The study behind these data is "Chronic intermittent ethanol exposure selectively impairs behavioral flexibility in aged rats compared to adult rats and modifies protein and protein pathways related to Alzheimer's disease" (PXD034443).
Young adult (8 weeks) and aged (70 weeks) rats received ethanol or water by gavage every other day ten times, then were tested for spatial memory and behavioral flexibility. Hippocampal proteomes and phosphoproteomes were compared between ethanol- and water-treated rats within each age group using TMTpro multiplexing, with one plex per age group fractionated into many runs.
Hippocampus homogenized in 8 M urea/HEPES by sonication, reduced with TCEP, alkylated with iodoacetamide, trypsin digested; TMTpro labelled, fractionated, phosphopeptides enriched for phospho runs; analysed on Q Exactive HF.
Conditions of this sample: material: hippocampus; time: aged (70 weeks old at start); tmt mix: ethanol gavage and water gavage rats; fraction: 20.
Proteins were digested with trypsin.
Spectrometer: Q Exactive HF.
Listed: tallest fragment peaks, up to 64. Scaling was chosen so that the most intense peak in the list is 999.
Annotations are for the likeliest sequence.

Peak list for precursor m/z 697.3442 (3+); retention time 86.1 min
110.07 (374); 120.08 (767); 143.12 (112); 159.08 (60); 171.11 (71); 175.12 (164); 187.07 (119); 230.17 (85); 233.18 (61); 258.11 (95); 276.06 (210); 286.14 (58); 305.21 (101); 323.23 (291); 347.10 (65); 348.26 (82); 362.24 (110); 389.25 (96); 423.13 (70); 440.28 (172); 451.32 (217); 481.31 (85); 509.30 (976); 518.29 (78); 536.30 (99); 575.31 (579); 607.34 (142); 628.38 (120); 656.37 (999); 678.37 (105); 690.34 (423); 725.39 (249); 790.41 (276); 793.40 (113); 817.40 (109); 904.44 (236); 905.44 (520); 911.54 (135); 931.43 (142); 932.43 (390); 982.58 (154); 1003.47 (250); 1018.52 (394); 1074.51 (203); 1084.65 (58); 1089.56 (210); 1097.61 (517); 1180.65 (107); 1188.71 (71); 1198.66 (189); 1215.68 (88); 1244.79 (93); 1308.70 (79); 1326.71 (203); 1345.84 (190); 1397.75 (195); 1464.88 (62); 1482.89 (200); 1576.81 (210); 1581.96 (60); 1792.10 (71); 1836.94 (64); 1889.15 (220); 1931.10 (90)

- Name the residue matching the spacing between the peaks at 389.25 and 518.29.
  The peaks are 129.04 apart, matching glutamate (E) with residue mass 129.04.

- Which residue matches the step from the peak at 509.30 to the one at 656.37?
  Peak-to-peak difference 147.07; matches phenylalanine (F), residue mass 147.07.

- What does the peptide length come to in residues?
  Residues: 16.

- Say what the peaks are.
  y1	175.12
y3	389.25
y4	518.29
y5	575.31
y6	690.34
y8	904.44
b1	362.24
b2	509.30
b3	656.37
b5	931.43
a2	481.31
a3	628.38
int DAA	258.11
int C(cam)DA	347.10
int FC(cam)D	423.13
immonium F	120.08
whole tag	305.21

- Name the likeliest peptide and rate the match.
  1. (tmtpro)-GFFC(cam)DAALDVDGETLR: firm

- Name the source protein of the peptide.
  Intercellular adhesion molecule 5 (Icam5, D4A435), residues 380 to 395.